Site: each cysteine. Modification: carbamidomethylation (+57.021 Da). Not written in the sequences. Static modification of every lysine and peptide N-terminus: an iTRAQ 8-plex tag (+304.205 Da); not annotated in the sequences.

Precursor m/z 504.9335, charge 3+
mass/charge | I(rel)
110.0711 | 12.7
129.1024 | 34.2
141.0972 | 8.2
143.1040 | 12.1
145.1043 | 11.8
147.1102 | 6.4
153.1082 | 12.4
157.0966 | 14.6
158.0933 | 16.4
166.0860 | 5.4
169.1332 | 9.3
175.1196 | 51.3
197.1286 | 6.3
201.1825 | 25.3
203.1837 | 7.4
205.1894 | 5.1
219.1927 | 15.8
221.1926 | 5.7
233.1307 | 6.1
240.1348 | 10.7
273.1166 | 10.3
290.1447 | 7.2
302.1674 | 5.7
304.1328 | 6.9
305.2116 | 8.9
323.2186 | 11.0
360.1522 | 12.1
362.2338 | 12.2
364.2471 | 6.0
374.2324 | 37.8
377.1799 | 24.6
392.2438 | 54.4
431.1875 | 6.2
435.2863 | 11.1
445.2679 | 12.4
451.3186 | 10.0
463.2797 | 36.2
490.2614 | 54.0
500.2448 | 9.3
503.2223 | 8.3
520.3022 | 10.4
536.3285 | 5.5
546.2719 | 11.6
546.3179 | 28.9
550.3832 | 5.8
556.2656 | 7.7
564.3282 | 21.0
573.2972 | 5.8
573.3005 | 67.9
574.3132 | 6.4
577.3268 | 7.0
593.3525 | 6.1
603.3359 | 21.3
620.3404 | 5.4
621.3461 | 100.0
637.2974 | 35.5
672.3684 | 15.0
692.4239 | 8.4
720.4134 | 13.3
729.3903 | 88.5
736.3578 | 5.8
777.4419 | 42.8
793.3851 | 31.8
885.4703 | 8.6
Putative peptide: SATGVGVM[Oxidation]LSDR (99%)
Mods: oxidation on M8 | Theoretical neutral mass: 1511.7920 Da | Precursor error: -8.8 ppm | Explained intensity: 68% | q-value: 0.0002 | Measured neutral mass: 1511.779 Da
Matched peaks:
ion	m/z
internal-GV-CO	129.10
internal-GV	157.10
y1-NH3	158.09
y1	175.12
y2-NH3	273.12
y2	290.14
internal-GVM[Oxidation]	304.13
whole tag	305.21
y3-NH3	360.15
a1	364.25
y3	377.18
b1	392.24
a2	435.29
b2-H2O	445.27
b2	463.28
y4	490.26
a3	536.33
b3-H2O	546.32
b3	564.33
y5-CH4SO	573.30
a4	593.35
b4-H2O	603.34
b4	621.35
y5	637.30
y6-CH4SO	672.37
a5	692.42
b5	720.41
y7-CH4SO	729.39
y6	736.36
b6	777.44
y7	793.39
y9-CH4SO	885.47

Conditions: Source species: Arachis hypogaea. Experimental condition: run type: fraction series; material: shell; extract: high-pH reversed-phase peptide fraction; itraq channels: mixed treatment conditions. Proteins were digested with trypsin. The instrument used was TripleTOF 5600.